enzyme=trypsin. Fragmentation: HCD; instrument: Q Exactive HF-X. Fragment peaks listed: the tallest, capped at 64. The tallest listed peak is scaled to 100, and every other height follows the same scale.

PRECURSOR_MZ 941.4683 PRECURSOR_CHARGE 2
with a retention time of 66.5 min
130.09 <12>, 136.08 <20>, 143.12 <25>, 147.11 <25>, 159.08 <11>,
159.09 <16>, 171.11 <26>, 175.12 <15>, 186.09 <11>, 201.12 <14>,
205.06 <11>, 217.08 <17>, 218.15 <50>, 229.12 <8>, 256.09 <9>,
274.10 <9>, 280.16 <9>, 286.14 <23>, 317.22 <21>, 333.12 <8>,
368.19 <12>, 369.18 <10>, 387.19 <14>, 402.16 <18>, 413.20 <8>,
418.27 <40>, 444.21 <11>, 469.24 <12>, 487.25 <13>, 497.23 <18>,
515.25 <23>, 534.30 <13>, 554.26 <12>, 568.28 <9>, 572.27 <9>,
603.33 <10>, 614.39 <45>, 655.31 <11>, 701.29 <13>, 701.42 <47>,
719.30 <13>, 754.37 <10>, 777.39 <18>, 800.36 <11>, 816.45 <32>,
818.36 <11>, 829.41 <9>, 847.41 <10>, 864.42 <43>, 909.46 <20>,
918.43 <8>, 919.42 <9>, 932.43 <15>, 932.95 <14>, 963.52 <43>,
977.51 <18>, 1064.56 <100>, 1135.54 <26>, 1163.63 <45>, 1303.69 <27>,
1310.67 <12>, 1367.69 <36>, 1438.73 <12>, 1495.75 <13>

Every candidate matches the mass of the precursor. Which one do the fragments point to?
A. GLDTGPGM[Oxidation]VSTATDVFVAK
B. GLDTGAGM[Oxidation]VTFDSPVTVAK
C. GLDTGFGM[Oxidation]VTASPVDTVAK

B (GLDTGAGM[Oxidation]VTFDSPVTVAK). Matched fragment ions of the b and y series: 9 for A, 22 for B and 11 for C.

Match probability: 99%
Peak annotations: 130.09 y1-NH3; 143.12 a2; 147.11 y1; 159.08 int TG; 171.11 b2; 186.09 int GAG; 201.12 y2-NH3; 205.06 int GM[Oxidation]; 217.08 int DT; 218.15 y2; 229.12 int LD; 256.09 int DTG-H2O; 274.10 int DTG; 286.14 b3; 317.22 y3; 333.12 int GAGM[Oxidation]; 369.18 b4-H2O; 387.19 b4; 418.27 y4; 444.21 b5; 487.25 a6; 497.23 b6-H2O; 515.25 b6; 554.26 b7-H2O; 572.27 b7; 614.39 y6; 655.31 b8-CH4SO; 701.29 b8-H2O; 701.42 y7; 719.30 b8; 754.37 b9-CH4SO; 800.36 b9-H2O; 816.45 y8; 847.41 y17-H2O^2; 919.42 b10; 932.95 precursor-NH3^2; 963.52 y9; 1064.56 y10; 1163.63 y11; 1303.69 y13-CH4SO; 1310.67 y12; 1367.69 y13; 1438.73 y14; 1495.75 y15